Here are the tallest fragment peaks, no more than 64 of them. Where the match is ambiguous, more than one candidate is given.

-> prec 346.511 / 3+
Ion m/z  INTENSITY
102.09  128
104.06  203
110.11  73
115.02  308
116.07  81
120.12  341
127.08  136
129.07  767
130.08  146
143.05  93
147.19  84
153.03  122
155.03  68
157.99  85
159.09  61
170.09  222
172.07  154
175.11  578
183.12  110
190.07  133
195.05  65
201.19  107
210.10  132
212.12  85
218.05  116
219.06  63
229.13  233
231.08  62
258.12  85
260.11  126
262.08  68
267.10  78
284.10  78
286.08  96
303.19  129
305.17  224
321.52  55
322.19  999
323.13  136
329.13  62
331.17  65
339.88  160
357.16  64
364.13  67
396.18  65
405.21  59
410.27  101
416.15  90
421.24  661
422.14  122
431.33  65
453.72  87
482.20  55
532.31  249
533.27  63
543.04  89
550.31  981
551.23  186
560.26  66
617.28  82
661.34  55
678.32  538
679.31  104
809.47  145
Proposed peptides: {"GGNMKEVFR": 0.99}
Modified residues: none
Protein's organism: Homo sapiens
Order taken from the database: none
Matched peaks: 104.06: Imm-M | 115.02: b2 | 120.12: Imm-F | 175.11: y1 | 201.19: a3 | 229.13: b3 | 305.17: y2-NH3 | 322.19: y2 | 339.88: y5(2+) | 396.18: y6-H2O(2+) | 405.21: y6(2+) | 421.24: y3 | 422.14: y3 iso1 | 532.31: y4-H2O | 550.31: y4 | 551.23: y4 iso1 | 617.28: b6 | 661.34: y5-NH3 | 678.32: y5 | 679.31: y5 iso1 | 809.47: y6

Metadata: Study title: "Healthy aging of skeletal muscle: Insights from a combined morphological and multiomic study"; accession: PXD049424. Sample source (organism): Homo sapiens. Sample details: material: skeletal muscle biopsy; clinical group: healthy (no neuromuscular disorder); extract: whole tissue protein lysate, tryptic digest. The digest was prepared with trypsin. The measurements used Orbitrap Fusion Lumos as the mass spectrometer and HCD for fragmentation. The fragment scans are low resolution (about ±0.5 m/z).